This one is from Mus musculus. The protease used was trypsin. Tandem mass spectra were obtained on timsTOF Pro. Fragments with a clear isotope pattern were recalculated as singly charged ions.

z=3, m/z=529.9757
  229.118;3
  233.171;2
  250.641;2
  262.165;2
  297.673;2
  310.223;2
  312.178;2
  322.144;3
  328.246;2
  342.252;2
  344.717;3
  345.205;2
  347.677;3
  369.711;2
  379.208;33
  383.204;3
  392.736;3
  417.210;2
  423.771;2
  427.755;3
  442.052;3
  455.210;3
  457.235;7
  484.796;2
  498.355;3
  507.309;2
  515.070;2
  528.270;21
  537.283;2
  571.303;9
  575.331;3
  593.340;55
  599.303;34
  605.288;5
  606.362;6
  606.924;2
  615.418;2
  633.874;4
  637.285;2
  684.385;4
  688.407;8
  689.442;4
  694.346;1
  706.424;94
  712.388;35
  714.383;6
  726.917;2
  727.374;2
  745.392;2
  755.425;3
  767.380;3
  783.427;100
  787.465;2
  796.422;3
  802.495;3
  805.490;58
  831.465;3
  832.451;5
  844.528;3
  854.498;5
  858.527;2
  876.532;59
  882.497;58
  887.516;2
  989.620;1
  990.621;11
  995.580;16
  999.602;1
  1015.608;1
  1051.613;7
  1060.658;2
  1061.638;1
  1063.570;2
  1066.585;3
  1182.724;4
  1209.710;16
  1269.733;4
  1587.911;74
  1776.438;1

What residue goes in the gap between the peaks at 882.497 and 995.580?
With a residue mass of 113.084, leucine or isoleucine (L/I) matches the gap of 113.083.

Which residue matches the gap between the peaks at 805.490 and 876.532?
A gap of 71.042 fits alanine (A), residue mass 71.037.

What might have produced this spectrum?
RYHAALAVIK(hib)GFR (probable)

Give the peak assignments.
379.208 y3+, 593.340 y4+, 706.424 y5+, 805.490 y6+, 876.532 y7+, 989.620 y8+, 1060.658 y9+, 457.235 b3+, 229.118 b3++, 528.270 b4+, 599.303 b5+, 712.388 b6+, 783.427 b7+, 882.497 b8+, 995.580 b9+, 1209.710 b10+, 633.874 b11++, 575.331 y4-H2O+, 345.205 y5-NH3++, 854.498 a8+, 1587.911 prec+

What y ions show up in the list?
y3, y4, y5, y6, y7, y8 and y9.